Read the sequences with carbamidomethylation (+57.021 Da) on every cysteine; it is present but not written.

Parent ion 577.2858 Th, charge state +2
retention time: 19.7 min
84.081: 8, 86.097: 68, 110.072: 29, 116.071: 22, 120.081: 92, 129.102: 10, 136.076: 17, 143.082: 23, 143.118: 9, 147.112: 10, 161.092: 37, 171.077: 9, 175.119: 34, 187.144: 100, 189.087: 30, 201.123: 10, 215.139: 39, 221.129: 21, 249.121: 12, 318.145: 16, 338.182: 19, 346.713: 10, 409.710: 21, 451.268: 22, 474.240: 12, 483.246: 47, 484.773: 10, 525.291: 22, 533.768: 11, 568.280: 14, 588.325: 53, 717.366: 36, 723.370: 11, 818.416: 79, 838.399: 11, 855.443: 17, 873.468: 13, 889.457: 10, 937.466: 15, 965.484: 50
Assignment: STFTEHLYR (0.99)
Molecular formula: C52H76N14O16 | Theoretical neutral mass: 1152.5564 Da | Precursor error: +0.6 ppm | Share of listed intensity explained: 67% | Source protein: Mini-chromosome maintenance complex-binding protein (MCMBP, Q9BTE3) | Order not shown by the fragments: none
What each peak is:
84.081: 8 [?], 86.097: 68 [immonium L/I], 110.072: 29 [immonium H], 116.071: 22 [?], 120.081: 92 [immonium F], 129.102: 10 [?], 136.076: 17 [immonium Y], 143.082: 23 [?], 143.118: 9 [?], 147.112: 10 [?], 161.092: 37 [a2], 171.077: 9 [b2-H2O], 175.119: 34 [y1], 187.144: 100 [?], 189.087: 30 [b2], 201.123: 10 [?], 215.139: 39 [?], 221.129: 21 [internal TF-CO], 249.121: 12 [internal TF], 318.145: 16 [b3-H2O], 338.182: 19 [y2], 346.713: 10 [?], 409.710: 21 [y6²⁺], 451.268: 22 [y3], 474.240: 12 [y7-H2O²⁺], 483.246: 47 [y7²⁺], 484.773: 10 [?], 525.291: 22 [?], 533.768: 11 [y8²⁺], 568.280: 14 [prec-H2O²⁺], 588.325: 53 [y4], 717.366: 36 [y5], 723.370: 11 [?], 818.416: 79 [y6], 838.399: 11 [?], 855.443: 17 [?], 873.468: 13 [?], 889.457: 10 [?], 937.466: 15 [?], 965.484: 50 [y7]

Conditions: Sample: Homo sapiens. Sample details: run type: fraction series; strain: Hep3B; material: cells; health: hepatocellular carcinoma; method: Q Exactive, data-dependent LC-MS/MS; fraction: fraction 4. The fragments were produced by HCD.